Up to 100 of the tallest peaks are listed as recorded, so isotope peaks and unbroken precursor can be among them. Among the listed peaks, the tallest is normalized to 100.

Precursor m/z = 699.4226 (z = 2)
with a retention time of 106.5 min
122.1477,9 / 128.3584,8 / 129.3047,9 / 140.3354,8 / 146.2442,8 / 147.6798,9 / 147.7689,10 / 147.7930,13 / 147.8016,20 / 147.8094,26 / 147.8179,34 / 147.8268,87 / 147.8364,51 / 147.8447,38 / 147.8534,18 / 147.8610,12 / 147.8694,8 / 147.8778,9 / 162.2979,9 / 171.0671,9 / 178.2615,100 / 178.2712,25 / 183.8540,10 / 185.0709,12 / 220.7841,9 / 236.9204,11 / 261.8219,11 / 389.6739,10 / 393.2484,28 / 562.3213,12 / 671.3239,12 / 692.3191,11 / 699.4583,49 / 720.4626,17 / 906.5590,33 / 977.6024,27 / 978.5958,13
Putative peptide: [-17.0265]-QPVIASVSLLIFK
Est. probability: 0.90
Formula: C68H112N14O17 | Precursor error: -1.7 ppm | Intensity explained: 10% | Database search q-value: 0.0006 | Source protein: Enoyl-[acyl-carrier-protein] reductase, mitochondrial (MECR, A0A096MR18) | Protein positions: 291-303 | Neutral mass: 1396.831 Da
Marked peaks:
| m/z | ion |
|---|---|
| 720.4626 | y_6 |
| 906.5590 | y_8 |
| 977.6024 | y_9 |

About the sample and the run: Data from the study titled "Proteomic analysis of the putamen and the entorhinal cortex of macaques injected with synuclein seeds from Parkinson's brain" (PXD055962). Conditions of this sample: organism: Papio (baboon). Enzymatic digestion was performed using trypsin. Acquired on Orbitrap Fusion Lumos with HCD.